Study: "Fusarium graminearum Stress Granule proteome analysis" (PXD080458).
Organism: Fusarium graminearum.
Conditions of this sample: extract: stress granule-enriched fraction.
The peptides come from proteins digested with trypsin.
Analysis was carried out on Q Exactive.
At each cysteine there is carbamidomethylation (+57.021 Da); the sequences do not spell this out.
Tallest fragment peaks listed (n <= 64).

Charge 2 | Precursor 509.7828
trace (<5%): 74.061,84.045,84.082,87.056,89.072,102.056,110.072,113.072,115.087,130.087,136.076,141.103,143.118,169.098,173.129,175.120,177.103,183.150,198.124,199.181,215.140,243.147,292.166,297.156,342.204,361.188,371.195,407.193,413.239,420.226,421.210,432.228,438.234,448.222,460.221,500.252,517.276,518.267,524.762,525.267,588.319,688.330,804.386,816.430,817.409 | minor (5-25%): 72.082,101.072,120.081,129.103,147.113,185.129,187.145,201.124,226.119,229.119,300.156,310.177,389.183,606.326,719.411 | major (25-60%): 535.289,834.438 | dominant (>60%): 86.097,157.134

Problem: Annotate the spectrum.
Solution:
| m/z | ion |
|---|---|
| 147.11 | y1 |
| 310.18 | y2 |
| 438.23 | y3 |
| 535.29 | y4 |
| 606.33 | y5 |
| 719.41 | y6 |
| 834.44 | y7 |
| 185.13 | b2 |
| 300.16 | b3 |
| 413.24 | b4 |
| 129.10 | y1-H2O |
| 130.09 | y1-NH3 |
| 292.17 | y2-H2O |
| 420.23 | y3-H2O |
| 421.21 | y3-NH3 |
| 517.28 | y4-H2O |
| 518.27 | y4-NH3 |
| 816.43 | y7-H2O |
| 817.41 | y7-NH3 |
| 157.13 | a2 |
| 141.10 | int. AP-CO |
| 169.10 | int. AP |
| 198.12 | int. PQ-CO |
| 201.12 | int. ID-CO |
| 226.12 | int. PQ |
| 229.12 | int. ID |
| 297.16 | int. APQ |
| 342.20 | int. IDL |
| 389.18 | int. PQY |
| 460.22 | int. APQY |
| 84.05 | immonium Q-NH3 |
| 84.08 | immonium K-NH3 |
| 86.10 | immonium L/I |
| 101.07 | immonium Q |
| 136.08 | immonium Y |

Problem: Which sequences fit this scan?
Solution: AIDLAPQYK
Certainty: firm

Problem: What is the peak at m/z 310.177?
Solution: It is y2 at m/z 310.177: the last 2 residues (YK), charge 1+.

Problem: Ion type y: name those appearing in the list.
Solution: y1, y2, y3, y4, y5, y6 and y7.